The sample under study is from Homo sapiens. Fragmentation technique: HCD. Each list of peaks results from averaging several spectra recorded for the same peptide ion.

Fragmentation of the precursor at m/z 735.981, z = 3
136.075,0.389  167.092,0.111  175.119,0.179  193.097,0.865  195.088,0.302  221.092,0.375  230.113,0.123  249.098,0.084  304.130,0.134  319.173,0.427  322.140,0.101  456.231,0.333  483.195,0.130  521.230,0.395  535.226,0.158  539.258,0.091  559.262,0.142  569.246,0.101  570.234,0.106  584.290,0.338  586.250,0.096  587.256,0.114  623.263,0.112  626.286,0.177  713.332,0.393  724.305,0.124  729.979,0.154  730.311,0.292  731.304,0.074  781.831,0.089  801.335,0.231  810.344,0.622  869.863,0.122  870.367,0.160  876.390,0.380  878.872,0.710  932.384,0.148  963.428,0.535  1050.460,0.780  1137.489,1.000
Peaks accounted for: 175.119 y1; 319.173 y3; 456.231 y4; 584.290 y5; 713.332 y6; 876.390 y7; 963.428 y8; 1050.460 y9; 1137.489 y10; 569.246 y10^2; 781.831 y15^2; 810.344 y16^2; 878.872 y17^2; 221.092 b2; 322.140 b3; 587.256 b5; 731.304 b7; 932.384 b10; 535.226 b11^2; 801.335 y16-H2O^2; 869.863 y17-H2O^2; 870.367 y17-NH3^2; 304.130 b3-H2O; 570.234 b5-NH3; 193.097 a2; 559.262 a5; 729.979 p-H2O^3; 730.311 p-NH3^3; 167.092 int(HG-CO); 195.088 int(HG); 230.113 int(TQ); 136.075 immonium Y
Candidate sequences:
  GYTQHGSGSGHSSSYEQHGSR: confident, 99%
Modified residues: none; Molecular formula: C89H128N32O35; Share of listed intensity explained: 89%; Cleavages seen: 16 of 20; Protein's organism: Homo sapiens; Residues the ladder does not order: G1-Y2, G8-G10, G19-S20